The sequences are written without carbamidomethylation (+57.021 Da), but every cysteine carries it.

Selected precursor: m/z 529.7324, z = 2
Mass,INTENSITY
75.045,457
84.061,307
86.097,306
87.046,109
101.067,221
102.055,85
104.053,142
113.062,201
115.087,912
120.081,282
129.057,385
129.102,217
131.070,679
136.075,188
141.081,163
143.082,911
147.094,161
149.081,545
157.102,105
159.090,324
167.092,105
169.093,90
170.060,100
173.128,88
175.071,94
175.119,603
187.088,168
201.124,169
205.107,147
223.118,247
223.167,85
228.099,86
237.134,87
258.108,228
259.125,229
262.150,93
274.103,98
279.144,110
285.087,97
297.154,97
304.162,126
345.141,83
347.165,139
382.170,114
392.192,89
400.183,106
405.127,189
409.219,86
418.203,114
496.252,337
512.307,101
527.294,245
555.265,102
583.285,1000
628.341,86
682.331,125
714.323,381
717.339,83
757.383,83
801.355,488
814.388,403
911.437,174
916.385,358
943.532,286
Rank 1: AADSMSSFSR
Chance of being right: 0.99
Mods: none
Theoretical neutral mass: 1057.4499 Da
Error: +0.4 ppm
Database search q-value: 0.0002
Protein match: Myb-like domain-containing protein (LOC112273491, A0A2K1IUS1)
Location: 711-720
Neutral mass: 1057.450 Da
Annotated peaks: {"y5+": 583.285, "a2+": 115.087, "b2+": 143.082, "y1+": 175.119, "y7+": 801.355, "y6+": 714.323, "y8+": 916.385, "y4+": 496.252, "immonium F": 120.081, "b3+": 258.108, "immonium M": 104.053, "internal ADS": 274.103, "y2+": 262.150, "y3-NH3+": 392.192, "y3+": 409.219, "b4+": 345.141}

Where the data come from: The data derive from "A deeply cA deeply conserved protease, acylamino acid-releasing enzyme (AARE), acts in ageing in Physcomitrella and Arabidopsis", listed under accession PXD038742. Protonema extracts; anti-GFP (GFP-Trap) immunoprecipitation of Citrine-tagged AARE; SDS-PAGE band excision or on-bead trypsin digestion, C18 StageTips; nanoLC-MS/MS on Orbitrap Q Exactive Plus; Mascot and MaxQuant label-free quantification. Sample conditions: organism: Physcomitrella patens. The digest was prepared with trypsin.